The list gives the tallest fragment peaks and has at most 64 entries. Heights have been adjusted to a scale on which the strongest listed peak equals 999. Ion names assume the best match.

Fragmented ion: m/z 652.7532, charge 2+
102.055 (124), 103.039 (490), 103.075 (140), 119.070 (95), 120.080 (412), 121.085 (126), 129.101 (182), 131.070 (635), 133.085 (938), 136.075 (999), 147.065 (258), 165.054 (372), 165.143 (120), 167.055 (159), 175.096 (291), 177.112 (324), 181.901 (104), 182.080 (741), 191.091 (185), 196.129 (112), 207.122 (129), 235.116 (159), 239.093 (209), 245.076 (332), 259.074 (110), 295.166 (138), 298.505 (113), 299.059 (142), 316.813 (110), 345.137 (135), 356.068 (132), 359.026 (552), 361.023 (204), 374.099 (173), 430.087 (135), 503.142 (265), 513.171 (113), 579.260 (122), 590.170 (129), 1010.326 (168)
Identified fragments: 182.080 = y1 +Y, 295.166 = y2 +L, 259.074 = b2 +(-17.03)-QM(+15.99), 374.099 = b3 +D, 503.142 = b4 +E, 590.170 = b5 +S, 1010.326 = b8 +EQY, 345.137 = internal SEQ, 102.055 = Imm-E, 136.075 = Imm-Y
Likeliest peptide: (-17.03)-QM(+15.99)DESEQYLY
ID confidence: 0.99
Intensity explained: 29%
Protein: Kinesin-associated protein 3 (KIFAP3, Q92845)
Position in protein: 691-700
Organism: Homo sapiens

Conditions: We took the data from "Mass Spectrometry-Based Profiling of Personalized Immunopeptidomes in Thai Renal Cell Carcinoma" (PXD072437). The sample analysed here came from Homo sapiens. Sample details: material: kidney tumour tissue; clinical group: renal cell carcinoma; extract: HLA class I immunopeptides (W6/32 immunoprecipitation); fraction: 3. A protease was not used on the sample before the peptides were measured. Instrument used: Q Exactive HF.